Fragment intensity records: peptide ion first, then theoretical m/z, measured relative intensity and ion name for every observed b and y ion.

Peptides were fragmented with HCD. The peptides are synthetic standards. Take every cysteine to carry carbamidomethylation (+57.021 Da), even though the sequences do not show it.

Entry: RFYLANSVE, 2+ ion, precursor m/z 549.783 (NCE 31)
148.060;844[y1] 247.129;309[y2] 290.666;24[b4 2+] 304.177;24[b2] 326.184;131[b5 2+]
334.161;48[y3] 383.206;95[b6 2+] 426.722;404[b7 2+] 448.204;24[y4] 467.240;119[b3]
580.324;416[b4] 651.361;678[b5] 765.404;511[b6] 852.436;999[b7] 951.505;357[b8]

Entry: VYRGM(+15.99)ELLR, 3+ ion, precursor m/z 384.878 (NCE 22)
175.119;20[y1] 288.203;60[y2] 312.152;10[b5 2+] 376.673;20[b6 2+] 401.287;40[y3]
445.747;220[y7 2+] 527.279;999[y8 2+] 530.330;40[y4] 752.340;10[b6]

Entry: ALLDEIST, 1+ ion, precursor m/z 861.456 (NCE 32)
120.066;20[y1] 185.128;969[b2] 207.098;120[y2] 298.213;400[b3] 320.182;40[y3]
413.239;669[b4] 449.224;10[y4] 542.282;999[b5] 655.366;70[b6] 742.398;20[b7]

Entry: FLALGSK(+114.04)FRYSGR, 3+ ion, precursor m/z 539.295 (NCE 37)
175.119;160[y1] 232.140;10[y2] 261.160;190[b2] 319.172;20[y3] 332.197;60[b3]
482.236;50[y4] 514.275;30[y7 2+] 557.791;50[y8 2+] 586.302;440[y9 2+] 642.844;340[y10 2+]
678.363;999[y11 2+] 734.905;130[y12 2+]

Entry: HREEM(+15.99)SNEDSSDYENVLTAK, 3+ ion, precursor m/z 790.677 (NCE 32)
147.113;509[y1] 218.150;480[y2] 276.630;130[b4 2+] 294.167;330[b2] 319.198;999[y3]
350.148;250[b5 2+] 393.664;150[b6 2+] 423.210;120[b3] 432.282;779[y4] 450.685;559[b7 2+]
515.206;500[b8 2+] 531.350;200[y5] 552.253;400[b4] 572.720;949[b9 2+] 616.236;310[b10 2+]
645.393;480[y6] 699.288;290[b5] 717.265;430[b12 2+] 774.436;539[y7] 786.320;130[b6]
798.797;100[b13 2+] 836.371;180[y15 2+] 863.318;190[b14 2+] 900.363;210[b7] 920.340;210[b15 2+]
937.499;529[y8] 969.874;60[b16 2+] 1029.405;110[b8] 1052.526;460[y9] 1139.558;320[y10]
1144.432;110[b9] 1226.590;320[y11] 1341.617;170[y12]